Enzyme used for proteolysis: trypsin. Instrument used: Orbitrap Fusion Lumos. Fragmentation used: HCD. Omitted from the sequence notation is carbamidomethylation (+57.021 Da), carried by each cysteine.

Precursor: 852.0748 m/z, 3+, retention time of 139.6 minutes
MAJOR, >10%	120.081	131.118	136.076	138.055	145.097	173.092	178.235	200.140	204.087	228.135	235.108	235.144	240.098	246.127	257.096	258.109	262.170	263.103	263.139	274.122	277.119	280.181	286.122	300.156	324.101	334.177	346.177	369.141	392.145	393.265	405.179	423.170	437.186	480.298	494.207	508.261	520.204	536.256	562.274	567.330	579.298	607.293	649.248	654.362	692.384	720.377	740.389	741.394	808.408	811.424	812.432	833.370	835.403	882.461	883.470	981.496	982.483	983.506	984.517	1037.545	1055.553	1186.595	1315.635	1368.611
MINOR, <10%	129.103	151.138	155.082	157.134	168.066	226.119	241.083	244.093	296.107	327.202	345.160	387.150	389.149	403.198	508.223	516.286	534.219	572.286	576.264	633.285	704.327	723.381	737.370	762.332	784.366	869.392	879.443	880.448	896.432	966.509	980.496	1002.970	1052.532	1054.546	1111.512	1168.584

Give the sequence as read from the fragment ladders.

At charge 3+, a precursor m/z of 852.0748 gives a neutral mass of 2553.203 Da.

y series, reading in from the C-terminus, initial value water plus a proton (19.018):
y1 151.138: +132.120 = K(+4.03)
y2 280.181: +129.043 = E
y3 393.265: +113.084 = L/I
y4 480.298: +87.033 = S
y5 567.330: +87.032 = S
y6 654.362: +87.032 = S
y7 741.394: +87.032 = S
y8 812.432: +71.038 = A
y9 883.470: +71.038 = A
y10 984.517: +101.047 = T
y11 1055.553: +71.036 = A
y12 1186.595: +131.042 = M
y13 1315.635: +129.040 = E
From the last y ion to the intact peptide (MH+): 1238.57 = a gap, left open

In the b series, reading runs from the N-terminus and begins at a proton (1.007):
b2 274.122: +273.115 = a gap, perhaps C(+57.02) + L/I, or S + W
b3 437.186: +163.064 = Y
b4 536.256: +99.070 = V
b5 607.293: +71.037 = A
b6 720.377: +113.084 = L/I
b7 835.403: +115.026 = D
b9 1111.512: +276.109 = a gap, perhaps E + F
b11 1368.611: +257.099 = a gap, perhaps A + W, or C(+57.02) + P, or E + Q

From b 1111.512, y 1315.635 and the neutral mass: 128.07 = Q

Combined: [gap 273.115]YVALD[gap 276.109]QEMATAASSSSLEK[+4.0251]. These steps give only the mass of each gap. Any L could be I.

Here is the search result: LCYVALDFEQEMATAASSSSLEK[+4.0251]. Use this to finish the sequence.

The gap of 273.115 is LC[+57.0215], calculated 273.115.
The gap of 276.109 is FE, calculated 276.111.
Its calculated mass is 2553.192 Da, and the precursor gives 2553.203.

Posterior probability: 99%
Marked peaks: 120.081 imm(F) | 136.076 imm(Y) | 145.097 int(AT-28) | 151.138 y1 | 155.082 int(AT-18) | 173.092 int(AT) | 235.108 int(DF-28) | 235.144 int(YV-28) | 240.098 int(EQ-18) | 246.127 a2 | 258.109 int(EQ) | 262.170 y2-18 | 263.103 int(DF) | 263.139 int(YV) | 274.122 b2 | 277.119 int(FE) | 280.181 y2 | 296.107 int(CY-28) | 300.156 int(ALD) | 324.101 int(CY) | 334.177 int(YVA) | 369.141 int(EQE-18) | 387.150 int(EQE) | 389.149 int(QEM) | 392.145 int(DFE) | 393.265 y3 | 405.179 int(FEQ) | 423.170 int(CYV) | 437.186 b3 | 480.298 y4 | 494.207 int(CYVA) | 508.261 a4 | 520.204 int(DFEQ) | 534.219 int(FEQE) | 536.256 b4 | 567.330 y5 | 579.298 a5 | 607.293 b5 | 654.362 y6 | 692.384 a6 | 720.377 b6 | 723.381 y7-18 | 741.394 y7 | 812.432 y8 | 835.403 b7 | 883.470 y9 | 966.509 y10-18 | 984.517 y10 | 1037.545 y11-18 | 1055.553 y11 | 1111.512 b9 | 1168.584 y12-18 | 1186.595 y12 | 1315.635 y13 | 1368.611 b11